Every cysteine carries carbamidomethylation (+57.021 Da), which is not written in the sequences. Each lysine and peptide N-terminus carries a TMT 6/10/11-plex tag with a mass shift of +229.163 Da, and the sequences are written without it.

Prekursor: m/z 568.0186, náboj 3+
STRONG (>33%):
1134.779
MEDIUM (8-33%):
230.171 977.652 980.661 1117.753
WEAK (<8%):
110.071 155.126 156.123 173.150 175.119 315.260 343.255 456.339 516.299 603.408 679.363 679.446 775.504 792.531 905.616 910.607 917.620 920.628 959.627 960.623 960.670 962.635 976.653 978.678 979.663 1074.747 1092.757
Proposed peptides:
1. TGGAYIPPAKLR, strong
Formula: C73[13C]8H134N18[15N]2O19 | Monoisotopic mass: 1701.0343 Da | Explained intensity: 9% | Taxon: Homo sapiens | Neutral mass: 1701.034 Da
Identified fragments: y1 at 175.119, whole tag at 230.171, b4 at 516.299, b5 at 679.363, y6 at 910.607

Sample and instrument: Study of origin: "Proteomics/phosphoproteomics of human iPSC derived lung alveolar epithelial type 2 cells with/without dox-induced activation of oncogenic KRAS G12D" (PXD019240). This one is from Homo sapiens. Sample conditions: strain: iPSC line with NKX2-1 GFP and SFTPC tdTomato reporters; material: iPSC-derived alveolar epithelial type 2 cells; genotype: doxycycline-inducible KRAS G12D in AAVS1; extract: whole proteome; tmt mix: doxycycline vs vehicle. Digestion protease: trypsin. The measurements were made on Q Exactive HF-X. Fragment peaks have been charge-reduced to 1+ wherever their charge could be determined.